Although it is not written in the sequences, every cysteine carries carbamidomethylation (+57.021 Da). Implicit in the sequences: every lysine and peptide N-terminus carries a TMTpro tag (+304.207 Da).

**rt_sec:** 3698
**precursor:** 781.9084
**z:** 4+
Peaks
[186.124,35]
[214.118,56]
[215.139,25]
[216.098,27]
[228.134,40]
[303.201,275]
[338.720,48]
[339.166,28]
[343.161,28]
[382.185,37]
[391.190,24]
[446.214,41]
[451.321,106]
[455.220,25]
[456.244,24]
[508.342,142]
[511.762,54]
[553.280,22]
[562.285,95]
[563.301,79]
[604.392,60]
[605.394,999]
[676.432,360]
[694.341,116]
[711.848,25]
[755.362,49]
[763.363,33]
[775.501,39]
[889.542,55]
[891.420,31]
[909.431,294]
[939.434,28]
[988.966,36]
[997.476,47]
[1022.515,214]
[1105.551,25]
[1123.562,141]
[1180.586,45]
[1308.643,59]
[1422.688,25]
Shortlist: {"EEMSQLTGQNSGDVNVEINVAPGK": "99%"}
Mods: only the fixed ones
Calculated monoisotopic mass: 3123.6003 Da
Precursor mass error: +1.3 ppm
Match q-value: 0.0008
Protein: Keratin, type I cytoskeletal 9 (KRT9, P35527)
Residues: 294-317
Precursor neutral mass: 3123.604 Da
Residues whose order the peaks leave open: E1-E2, S4-Q5, S11-I18
Assigned peaks:
- internal VN-CO, 186.124
- internal VN, 214.118
- internal LT, 215.139
- internal SQ, 216.098
- internal IN, 228.134
- y3++, 303.201
- y4++, 338.720
- internal NVE, 343.161
- y1, 451.321
- internal NVEI, 456.244
- y2, 508.342
- b2, 563.301
- y3, 605.394
- y4, 676.432
- b3, 694.341
- b4-H2O, 763.363
- y5, 775.501
- y6, 889.542
- b5-H2O, 891.420
- b5, 909.431
- b6, 1022.515
- b7-H2O, 1105.551
- b7, 1123.562
- b8, 1180.586
- b9, 1308.643
- b10, 1422.688

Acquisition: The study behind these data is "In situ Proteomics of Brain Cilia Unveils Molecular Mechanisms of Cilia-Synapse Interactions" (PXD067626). Species of origin: Mus musculus. Peptides were produced with trypsin as the protease. The technique used to fragment the peptides was HCD.